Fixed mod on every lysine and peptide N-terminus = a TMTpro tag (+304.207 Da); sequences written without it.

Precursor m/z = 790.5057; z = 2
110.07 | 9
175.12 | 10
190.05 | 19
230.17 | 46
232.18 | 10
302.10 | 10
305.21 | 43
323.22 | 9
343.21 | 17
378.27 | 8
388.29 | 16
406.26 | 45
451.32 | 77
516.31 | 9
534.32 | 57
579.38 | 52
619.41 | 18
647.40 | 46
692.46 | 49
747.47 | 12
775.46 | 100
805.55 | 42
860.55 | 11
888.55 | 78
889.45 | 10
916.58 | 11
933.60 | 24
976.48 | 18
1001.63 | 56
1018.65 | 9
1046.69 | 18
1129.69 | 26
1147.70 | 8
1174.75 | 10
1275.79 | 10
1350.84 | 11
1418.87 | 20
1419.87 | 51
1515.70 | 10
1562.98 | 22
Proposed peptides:
- TQLQLLQK (very high)
Molecular formula: C59[13C]14H128N14[15N]4O19 | Calculated monoisotopic mass: 1578.9954 Da | Intensity explained: 72% | Taxon: Mus musculus | Measured neutral mass: 1578.997 Da
Peaks accounted for:
110.07 | 9 "unknown"
175.12 | 10 "unknown"
190.05 | 19 "unknown"
230.17 | 46 "unknown"
232.18 | 10 "unknown"
302.10 | 10 "unknown"
305.21 | 43 "tag ion"
323.22 | 9 "unknown"
343.21 | 17 "unknown"
378.27 | 8 "a1"
388.29 | 16 "unknown"
406.26 | 45 "b1"
451.32 | 77 "y1"
516.31 | 9 "b2-H2O"
534.32 | 57 "b2"
579.38 | 52 "y2"
619.41 | 18 "a3"
647.40 | 46 "b3"
692.46 | 49 "y3"
747.47 | 12 "a4"
775.46 | 100 "b4"
805.55 | 42 "y4"
860.55 | 11 "a5"
888.55 | 78 "b5"
889.45 | 10 "unknown"
916.58 | 11 "y5-NH3"
933.60 | 24 "y5"
976.48 | 18 "unknown"
1001.63 | 56 "b6"
1018.65 | 9 "unknown"
1046.69 | 18 "y6"
1129.69 | 26 "b7"
1147.70 | 8 "unknown"
1174.75 | 10 "y7"
1275.79 | 10 "unknown"
1350.84 | 11 "unknown"
1418.87 | 20 "unknown"
1419.87 | 51 "unknown"
1515.70 | 10 "unknown"
1562.98 | 22 "unknown"

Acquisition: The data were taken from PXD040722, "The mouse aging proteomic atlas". Taxonomy: Mus musculus. The sample: strain: C57BL/6J; genotype: wild type; mixed in run: ages 6, 15, 24 and 30 months. Digestion protease: trypsin. Source instrument: Orbitrap Fusion Lumos.